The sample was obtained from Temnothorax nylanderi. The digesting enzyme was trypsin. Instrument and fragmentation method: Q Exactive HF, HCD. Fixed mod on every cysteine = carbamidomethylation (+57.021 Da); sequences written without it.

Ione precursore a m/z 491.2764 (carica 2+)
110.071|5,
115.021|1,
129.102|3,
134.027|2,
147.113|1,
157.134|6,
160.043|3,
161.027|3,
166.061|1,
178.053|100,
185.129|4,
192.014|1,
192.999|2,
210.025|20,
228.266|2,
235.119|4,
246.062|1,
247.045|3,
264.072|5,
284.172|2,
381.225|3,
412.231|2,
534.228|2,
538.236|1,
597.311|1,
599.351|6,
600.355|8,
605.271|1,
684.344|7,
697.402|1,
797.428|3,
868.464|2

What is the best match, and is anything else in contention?
LAISNAHQK
Chance of being right: 0.98

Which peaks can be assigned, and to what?
684.34 y6; 157.13 a2; 110.07 imm. H; 185.13 b2; 129.10 y1-H2O; 797.43 y7; 868.46 y8; 412.23 y3; 597.31 y5; 147.11 y1